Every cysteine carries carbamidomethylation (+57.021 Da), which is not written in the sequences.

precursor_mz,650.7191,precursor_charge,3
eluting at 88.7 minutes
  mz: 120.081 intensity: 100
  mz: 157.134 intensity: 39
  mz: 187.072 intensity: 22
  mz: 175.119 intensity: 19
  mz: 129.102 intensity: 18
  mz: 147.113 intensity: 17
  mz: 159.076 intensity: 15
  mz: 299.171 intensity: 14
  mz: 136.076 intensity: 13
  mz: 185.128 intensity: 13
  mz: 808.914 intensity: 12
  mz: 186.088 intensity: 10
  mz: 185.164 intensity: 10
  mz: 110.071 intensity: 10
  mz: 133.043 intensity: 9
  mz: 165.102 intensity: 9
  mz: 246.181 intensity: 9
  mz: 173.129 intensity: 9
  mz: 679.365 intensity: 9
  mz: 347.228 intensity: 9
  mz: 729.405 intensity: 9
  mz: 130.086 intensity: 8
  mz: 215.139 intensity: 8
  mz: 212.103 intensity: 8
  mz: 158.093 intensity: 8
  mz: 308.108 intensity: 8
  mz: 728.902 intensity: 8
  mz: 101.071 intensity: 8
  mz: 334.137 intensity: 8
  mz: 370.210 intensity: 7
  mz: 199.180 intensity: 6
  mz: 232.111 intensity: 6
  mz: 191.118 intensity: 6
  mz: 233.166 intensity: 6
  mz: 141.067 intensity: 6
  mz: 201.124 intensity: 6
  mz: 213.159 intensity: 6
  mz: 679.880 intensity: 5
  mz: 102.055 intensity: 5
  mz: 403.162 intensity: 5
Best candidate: ALNALGQDVERPLILTVK
Confidence: 0.90
Precursor mass error: +2.3 ppm
Matched intensity: 29%
Bonds covered: 6 of 17
Protein's organism: Mus musculus
Residues the ladder does not order: A1-L2, L5-L15
Fragment matches: {"imm(Q)": 101.071, "imm(E)": 102.055, "y1-H2O": 129.102, "y1-NH3": 130.086, "y1": 147.113, "a2": 157.134, "b2": 185.128, "y2": 246.181, "b3": 299.171, "y3": 347.228, "b4": 370.210}

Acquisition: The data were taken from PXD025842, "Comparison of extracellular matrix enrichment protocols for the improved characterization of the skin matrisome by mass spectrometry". Origin (species): Mus musculus. The enzyme used for digestion was trypsin. Instrument | Q Exactive HF.